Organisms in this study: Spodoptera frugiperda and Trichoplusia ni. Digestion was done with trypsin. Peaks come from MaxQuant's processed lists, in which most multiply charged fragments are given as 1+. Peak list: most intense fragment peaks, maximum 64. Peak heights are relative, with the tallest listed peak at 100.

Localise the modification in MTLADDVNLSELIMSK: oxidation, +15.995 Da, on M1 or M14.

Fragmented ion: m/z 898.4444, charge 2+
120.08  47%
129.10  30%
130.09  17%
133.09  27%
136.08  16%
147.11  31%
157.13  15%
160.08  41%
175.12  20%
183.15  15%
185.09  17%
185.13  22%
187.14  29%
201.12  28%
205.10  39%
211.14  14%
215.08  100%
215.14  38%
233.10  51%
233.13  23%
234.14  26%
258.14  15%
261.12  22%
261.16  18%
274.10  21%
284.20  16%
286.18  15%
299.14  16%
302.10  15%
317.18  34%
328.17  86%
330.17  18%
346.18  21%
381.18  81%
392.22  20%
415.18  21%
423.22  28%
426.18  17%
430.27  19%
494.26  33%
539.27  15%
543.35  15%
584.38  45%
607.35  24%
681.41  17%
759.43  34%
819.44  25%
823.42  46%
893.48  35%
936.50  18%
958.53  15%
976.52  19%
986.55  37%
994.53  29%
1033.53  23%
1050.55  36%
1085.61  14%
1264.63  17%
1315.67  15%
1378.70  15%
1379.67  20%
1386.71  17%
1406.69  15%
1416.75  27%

The peptide is MTLADDVNLSELIM(ox)SK; the site is M14. It is M14, and not M1, that fits b2 at 233.10, y3 at 381.18 and y7 at 823.42.

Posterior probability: 0.99
Fragment assignments:
b2-H2O	215.08
b3-H2O	328.17
y3	381.18
b2	233.10
y7	823.42
a2	205.10
y9-CH4SO	986.55
y9	1050.55
y3-CH4SO	317.18
y7-CH4SO	759.43
y4	494.26
y1	147.11
y1-H2O	129.10
y2	234.14
y5	607.35
b3	346.18
internal-LADD	415.18
y12	1379.67
y4-CH4SO	430.27
y8	936.50
internal-LSE	330.17
y13-CH4SO	1386.71
y1-NH3	130.09
y5-CH4SO	543.35
internal-TLA	286.18
y12-CH4SO	1315.67
internal-ADD	302.10